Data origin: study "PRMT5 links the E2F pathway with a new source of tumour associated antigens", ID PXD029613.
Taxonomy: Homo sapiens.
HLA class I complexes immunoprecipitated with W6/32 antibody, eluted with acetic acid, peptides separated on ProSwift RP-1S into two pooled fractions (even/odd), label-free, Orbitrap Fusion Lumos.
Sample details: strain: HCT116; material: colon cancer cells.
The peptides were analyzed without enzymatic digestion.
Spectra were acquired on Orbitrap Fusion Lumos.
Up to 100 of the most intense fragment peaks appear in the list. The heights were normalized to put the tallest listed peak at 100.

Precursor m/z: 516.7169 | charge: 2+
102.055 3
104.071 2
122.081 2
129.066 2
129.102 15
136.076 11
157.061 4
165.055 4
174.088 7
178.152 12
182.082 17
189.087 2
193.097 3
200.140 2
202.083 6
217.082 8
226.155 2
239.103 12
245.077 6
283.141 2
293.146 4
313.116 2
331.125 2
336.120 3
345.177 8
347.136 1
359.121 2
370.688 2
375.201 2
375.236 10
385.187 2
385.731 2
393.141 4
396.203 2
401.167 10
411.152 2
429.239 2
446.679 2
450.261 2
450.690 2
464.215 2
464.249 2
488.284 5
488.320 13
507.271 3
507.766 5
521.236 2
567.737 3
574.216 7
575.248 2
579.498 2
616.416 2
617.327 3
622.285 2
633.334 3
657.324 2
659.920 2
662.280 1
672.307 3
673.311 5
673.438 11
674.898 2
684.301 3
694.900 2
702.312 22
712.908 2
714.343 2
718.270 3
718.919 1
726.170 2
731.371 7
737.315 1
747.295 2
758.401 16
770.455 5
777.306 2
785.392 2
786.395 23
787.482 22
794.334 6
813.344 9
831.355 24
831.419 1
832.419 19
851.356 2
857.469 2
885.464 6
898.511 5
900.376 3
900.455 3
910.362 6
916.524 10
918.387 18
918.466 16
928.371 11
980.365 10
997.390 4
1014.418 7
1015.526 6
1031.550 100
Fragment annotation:
* 102.055 = immonium E
* 136.076 = immonium Y
* 174.088 = a2
* 182.082 = y1
* 202.083 = b2
* 239.103 = y2
* 313.116 = b3-H2O
* 331.125 = b3
* 336.120 = y3-H2O
* 345.177 = int. SEK
* 393.141 = y4-H2O
* 411.152 = y4
* 450.690 = y8-H2O(2+)
* 464.215 = int. KYGD
* 574.216 = y5
* 622.285 = b5
* 662.280 = b6-NH3
* 684.301 = y6-H2O
* 702.312 = y6
* 777.306 = b7-NH3
* 794.334 = b7
* 813.344 = y7-H2O
* 831.355 = y7
* 851.356 = b8
* 900.376 = y8-H2O
* 918.387 = y8
Possible sequences:
1) NSEKYGDGY	0.99
Mods: none
Explained intensity: 28%
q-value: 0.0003
Organism: Homo sapiens
Measured neutral mass: 1031.419 Da
Order not fixed by the main ion series: G6-D7